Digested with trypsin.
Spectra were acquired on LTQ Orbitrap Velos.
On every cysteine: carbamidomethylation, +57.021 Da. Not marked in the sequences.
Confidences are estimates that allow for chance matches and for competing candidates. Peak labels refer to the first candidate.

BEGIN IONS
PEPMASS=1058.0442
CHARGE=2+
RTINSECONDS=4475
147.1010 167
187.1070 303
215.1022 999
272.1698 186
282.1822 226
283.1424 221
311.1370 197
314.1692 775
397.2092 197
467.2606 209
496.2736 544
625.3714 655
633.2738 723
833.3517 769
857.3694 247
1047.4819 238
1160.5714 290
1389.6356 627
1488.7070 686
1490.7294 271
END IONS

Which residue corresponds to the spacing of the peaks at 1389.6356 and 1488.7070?
The gap amounts to 99.0714; the matching residue is valine (V) at residue mass 99.0684.

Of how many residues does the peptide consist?
19 amino acid residues.

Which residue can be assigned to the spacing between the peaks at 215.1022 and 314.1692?
Peak-to-peak difference 99.0670; matches valine (V), residue mass 99.0684.

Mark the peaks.
y2 +PR	272.1698
y5 +SNC	633.2738
y7 +AE	833.3517
y9 +TI	1047.4819
y10 +L	1160.5714
y12 +ND	1389.6356
y13 +V	1488.7070
b2 +DV	215.1022
b3 +V	314.1692
b5-H2O	496.2736
a2	187.1070

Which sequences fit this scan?
DVVLSIVNDLTIAESNCPR, secure

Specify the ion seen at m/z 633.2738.
The peak at m/z 633.2738 is y5: the last 5 residues (SNCPR), charge 1+.

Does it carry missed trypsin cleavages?
Count: 0.